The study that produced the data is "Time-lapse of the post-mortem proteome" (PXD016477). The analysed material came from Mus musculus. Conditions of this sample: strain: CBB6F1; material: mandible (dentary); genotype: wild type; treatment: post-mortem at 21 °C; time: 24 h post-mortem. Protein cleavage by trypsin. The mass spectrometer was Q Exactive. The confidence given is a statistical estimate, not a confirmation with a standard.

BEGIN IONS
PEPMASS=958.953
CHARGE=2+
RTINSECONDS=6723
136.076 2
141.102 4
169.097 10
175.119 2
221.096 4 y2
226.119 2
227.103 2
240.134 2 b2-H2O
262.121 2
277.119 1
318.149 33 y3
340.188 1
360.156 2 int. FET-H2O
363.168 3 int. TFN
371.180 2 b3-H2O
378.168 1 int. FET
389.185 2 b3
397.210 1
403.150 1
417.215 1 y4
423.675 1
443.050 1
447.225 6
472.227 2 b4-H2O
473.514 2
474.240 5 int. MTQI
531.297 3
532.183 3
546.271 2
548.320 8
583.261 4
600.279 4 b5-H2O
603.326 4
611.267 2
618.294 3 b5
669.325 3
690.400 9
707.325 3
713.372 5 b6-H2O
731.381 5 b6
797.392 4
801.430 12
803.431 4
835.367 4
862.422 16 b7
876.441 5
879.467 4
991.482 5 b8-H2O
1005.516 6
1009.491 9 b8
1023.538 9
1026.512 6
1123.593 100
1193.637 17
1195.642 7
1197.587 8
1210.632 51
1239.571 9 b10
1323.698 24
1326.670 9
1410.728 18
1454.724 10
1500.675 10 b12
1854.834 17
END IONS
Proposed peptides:
- EKMTQIMFETFNVPAM (very high, 99%)
Mods: none
Calculated monoisotopic mass: 1915.8882 Da
Matched intensity: 24%
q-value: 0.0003
Measured neutral mass: 1915.891 Da
Termini: one end was not made by the enzyme